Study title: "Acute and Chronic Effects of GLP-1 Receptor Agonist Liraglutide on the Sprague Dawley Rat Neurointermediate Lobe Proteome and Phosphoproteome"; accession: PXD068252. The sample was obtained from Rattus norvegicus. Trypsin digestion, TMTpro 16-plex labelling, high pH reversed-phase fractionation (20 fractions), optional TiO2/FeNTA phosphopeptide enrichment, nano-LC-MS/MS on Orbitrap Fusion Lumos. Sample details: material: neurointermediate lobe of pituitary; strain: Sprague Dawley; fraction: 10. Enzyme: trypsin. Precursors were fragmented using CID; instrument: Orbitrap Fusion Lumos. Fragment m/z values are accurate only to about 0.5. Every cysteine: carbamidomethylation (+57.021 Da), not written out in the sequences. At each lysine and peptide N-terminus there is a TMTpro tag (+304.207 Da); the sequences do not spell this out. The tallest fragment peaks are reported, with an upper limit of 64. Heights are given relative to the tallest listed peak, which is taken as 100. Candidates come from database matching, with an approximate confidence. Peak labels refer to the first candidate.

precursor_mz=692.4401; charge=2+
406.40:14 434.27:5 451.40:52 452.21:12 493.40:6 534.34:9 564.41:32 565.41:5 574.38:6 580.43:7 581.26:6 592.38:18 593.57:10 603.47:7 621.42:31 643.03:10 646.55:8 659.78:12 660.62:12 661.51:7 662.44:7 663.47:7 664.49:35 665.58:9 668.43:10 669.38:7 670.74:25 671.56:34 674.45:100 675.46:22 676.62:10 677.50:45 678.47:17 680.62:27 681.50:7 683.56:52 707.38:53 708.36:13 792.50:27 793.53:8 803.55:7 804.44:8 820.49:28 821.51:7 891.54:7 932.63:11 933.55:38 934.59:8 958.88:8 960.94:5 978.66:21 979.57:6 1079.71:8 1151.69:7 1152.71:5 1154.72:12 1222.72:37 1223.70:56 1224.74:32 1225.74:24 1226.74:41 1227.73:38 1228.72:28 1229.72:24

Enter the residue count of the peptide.
7 amino acid residues.

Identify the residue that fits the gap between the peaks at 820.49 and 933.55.
gap=113.06; residue=leucine or isoleucine (L/I); residue mass=113.08

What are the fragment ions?
451.40 -> y1+ +K, 677.50 -> y3+ +II, 792.50 -> y4+ +D, 891.54 -> y5+ +V, 978.66 -> y6+ +S, 406.40 -> b1+ +T, 493.40 -> b2+ +S, 592.38 -> b3+ +V, 707.38 -> b4+ +D, 820.49 -> b5+ +I, 933.55 -> b6+ +I, 434.27 -> y1-NH3+, 574.38 -> b3-H2O+, 564.41 -> y2+ or a3+, 683.56 -> precursor-H2O++, 452.21 -> y1+ 13C, 678.47 -> y3+ 13C, 708.36 -> b4+ 13C, 793.53 -> y4+ 13C, 821.51 -> b5+ 13C, 934.59 -> b6+ 13C, 979.57 -> y6+ 13C

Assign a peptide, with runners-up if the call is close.
TSVDIIK 99%

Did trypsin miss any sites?
No missed sites.

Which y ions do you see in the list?
y1, y3, y4, y5 and y6.

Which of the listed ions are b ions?
b1, b2, b3, b4, b5 and b6.

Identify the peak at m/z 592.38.
m/z 592.38 corresponds to b3+, i.e. the first 3 residues (TSV), charge 1+.